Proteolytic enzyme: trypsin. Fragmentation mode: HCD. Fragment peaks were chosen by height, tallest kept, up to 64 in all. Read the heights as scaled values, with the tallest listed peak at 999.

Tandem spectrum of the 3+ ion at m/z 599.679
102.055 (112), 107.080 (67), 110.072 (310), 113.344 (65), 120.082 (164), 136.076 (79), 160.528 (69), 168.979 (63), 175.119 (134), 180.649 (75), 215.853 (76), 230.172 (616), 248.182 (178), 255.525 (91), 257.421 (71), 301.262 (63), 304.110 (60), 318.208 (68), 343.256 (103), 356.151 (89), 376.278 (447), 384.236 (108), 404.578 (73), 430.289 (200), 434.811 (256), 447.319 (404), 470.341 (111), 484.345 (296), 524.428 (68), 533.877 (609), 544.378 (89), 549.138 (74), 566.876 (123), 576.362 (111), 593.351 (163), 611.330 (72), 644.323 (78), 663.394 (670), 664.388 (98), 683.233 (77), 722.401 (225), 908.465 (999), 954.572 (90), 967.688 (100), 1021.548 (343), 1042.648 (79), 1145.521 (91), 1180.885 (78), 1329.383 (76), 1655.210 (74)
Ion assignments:
- 376.278: y(1)
- 447.319: y(2)
- 576.362: y(3)
- 663.394: y(4)
- 430.289: b(2)
- 593.351: b(3)
- 722.401: b(4)
- 908.465: b(6)
- 1021.548: b(7)
- 102.055: immonium E
- 136.076: immonium Y
- 230.172: intact tag
Ranking:
1. (tmt)-SLYEADLISEAK(tmt)	firm
PTMs: a TMT 6/10/11-plex tag on the N-terminus and a TMT 6/10/11-plex tag on K12; Elemental formula: C75[13C]8H135N15[15N]2O26; Calculated mass: 1795.9973 Da; Cleavages seen: 9 of 11; Measured neutral mass: 1796.015 Da; Order not shown by the fragments: S1-L2, A5-D6